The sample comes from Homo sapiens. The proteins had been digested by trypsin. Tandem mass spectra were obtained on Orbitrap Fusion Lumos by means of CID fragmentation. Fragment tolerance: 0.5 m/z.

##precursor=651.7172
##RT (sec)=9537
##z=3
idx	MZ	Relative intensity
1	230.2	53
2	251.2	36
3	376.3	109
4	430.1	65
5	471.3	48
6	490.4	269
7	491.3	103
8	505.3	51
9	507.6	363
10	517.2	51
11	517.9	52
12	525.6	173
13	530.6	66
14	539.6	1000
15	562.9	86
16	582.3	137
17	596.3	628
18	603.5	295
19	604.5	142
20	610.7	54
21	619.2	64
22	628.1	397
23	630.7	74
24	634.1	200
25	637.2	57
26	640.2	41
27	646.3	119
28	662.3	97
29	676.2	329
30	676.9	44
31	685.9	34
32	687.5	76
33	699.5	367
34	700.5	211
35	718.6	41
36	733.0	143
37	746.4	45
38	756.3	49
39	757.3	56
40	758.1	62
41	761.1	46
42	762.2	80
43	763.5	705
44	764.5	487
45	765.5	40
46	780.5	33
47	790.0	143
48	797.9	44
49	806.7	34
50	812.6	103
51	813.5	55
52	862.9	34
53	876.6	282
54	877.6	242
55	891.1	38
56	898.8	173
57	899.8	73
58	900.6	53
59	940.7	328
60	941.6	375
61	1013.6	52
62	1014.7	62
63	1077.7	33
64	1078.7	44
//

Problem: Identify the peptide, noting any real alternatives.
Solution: [+229.1629]-LQIDIQHLC[+57.0215]LNK[+229.1629]
Confidence: 0.99

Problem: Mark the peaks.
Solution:
376.3 y1
471.3 b2
490.4 y2
491.3 y2 isotope
507.6 y6^2
539.6 b7^2
596.3 b8^2
603.5 y3
604.5 y3 isotope
628.1 y8^2
676.2 b9^2
699.5 b4
700.5 b4 isotope
746.4 y4-NH3
763.5 y4
780.5 b11-H2O^2
812.6 b5
813.5 b5 isotope
876.6 y5
940.7 b6
1013.6 y6
1077.7 b7

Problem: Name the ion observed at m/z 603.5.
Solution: The peak at m/z 603.5 belongs to y3, i.e. the last 3 residues (LNK), charge 1+.

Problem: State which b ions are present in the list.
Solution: b2, b4, b5, b6, b7, b8 and b9.